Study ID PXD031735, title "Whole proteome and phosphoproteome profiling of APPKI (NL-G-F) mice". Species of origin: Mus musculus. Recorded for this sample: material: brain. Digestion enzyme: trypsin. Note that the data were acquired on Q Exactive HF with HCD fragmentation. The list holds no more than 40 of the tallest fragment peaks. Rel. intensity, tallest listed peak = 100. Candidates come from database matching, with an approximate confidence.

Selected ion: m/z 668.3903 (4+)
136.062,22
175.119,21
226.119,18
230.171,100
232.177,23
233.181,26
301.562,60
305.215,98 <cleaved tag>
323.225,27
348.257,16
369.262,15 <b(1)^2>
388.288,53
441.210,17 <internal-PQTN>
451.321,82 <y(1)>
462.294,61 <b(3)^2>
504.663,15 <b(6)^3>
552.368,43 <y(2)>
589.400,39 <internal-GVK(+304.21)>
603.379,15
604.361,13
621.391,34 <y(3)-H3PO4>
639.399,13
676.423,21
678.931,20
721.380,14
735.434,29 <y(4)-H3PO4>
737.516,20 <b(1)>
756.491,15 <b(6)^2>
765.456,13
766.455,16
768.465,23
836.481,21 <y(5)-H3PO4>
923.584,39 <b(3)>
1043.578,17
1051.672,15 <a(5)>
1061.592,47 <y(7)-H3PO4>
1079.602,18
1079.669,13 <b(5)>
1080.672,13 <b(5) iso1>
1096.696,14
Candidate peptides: {"(+304.21)-K(+304.21)ADGVK(+304.21)PQTNS(+79.97)TK(+304.21)": "70%", "(+304.21)-K(+304.21)ADGVK(+304.21)PQT(+79.97)NSTK(+304.21)": "30%"}
The site of the modification is ambiguous.
Source protein: Calcium/calmodulin-dependent protein kinase type II subunit beta (Camk2b, P28652)
Position in protein: 348-360
Protein's organism: Mus musculus
Observed mass: 2669.532 Da